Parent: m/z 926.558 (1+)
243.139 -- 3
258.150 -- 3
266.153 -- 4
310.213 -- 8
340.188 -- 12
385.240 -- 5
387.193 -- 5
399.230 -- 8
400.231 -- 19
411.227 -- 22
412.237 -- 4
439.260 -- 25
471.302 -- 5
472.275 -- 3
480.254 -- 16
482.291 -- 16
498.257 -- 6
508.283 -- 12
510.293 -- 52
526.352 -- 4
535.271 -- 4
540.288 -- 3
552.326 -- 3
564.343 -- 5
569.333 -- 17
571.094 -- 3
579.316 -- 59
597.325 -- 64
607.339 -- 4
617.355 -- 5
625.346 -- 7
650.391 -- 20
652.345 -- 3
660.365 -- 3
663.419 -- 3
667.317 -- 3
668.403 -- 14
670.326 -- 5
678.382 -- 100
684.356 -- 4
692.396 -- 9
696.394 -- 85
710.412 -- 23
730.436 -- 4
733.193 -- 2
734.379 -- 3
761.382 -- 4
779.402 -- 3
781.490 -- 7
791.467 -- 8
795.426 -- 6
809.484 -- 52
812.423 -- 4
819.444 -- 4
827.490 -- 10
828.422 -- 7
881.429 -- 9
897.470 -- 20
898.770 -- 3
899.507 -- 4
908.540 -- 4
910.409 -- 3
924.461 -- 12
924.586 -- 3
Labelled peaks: 617.355 [y(6)], 730.436 [y(7) +L], 827.490 [y(8) +P], 310.213 [b(3) +VPL], 439.260 [b(4) +E], 510.293 [b(5) +A], 597.325 [b(6) +S], 696.394 [b(7) +V], 809.484 [b(8) +L], 579.316 [b(6)-H2O], 678.382 [b(7)-H2O], 791.467 [b(8)-H2O], 482.291 [a(5)], 569.333 [a(6)], 668.403 [a(7)], 781.490 [a(8)], 908.540 [precursor-H2O], 243.139 [int. LE], 258.150 [int. ASV], 340.188 [int. PLE], 387.193 [int. EASV], 411.227 [int. PLEA], 498.257 [int. PLEAS], 412.237 [int. PLEA isotope]
Top hit: VPLEASVLV (0.99)
Mods: none
Chemical formula: C43H75N9O13
Calculated monoisotopic mass: 925.5484 Da
Bonds covered: 8 of 8
From protein: Basement membrane-specific heparan sulfate proteoglycan core protein (HSPG2, P98160)
Stretches of unproven order: none

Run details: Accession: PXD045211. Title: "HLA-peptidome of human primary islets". The sample originates from Homo sapiens. The sample: material: pancreatic islets; clinical group: non-diabetic donor; treatment: none (untreated); extract: HLA class I-bound peptides (W6/32 immunoprecipitation). Data were acquired on peptides that had not been treated with a protease. The data come from timsTOF SCP.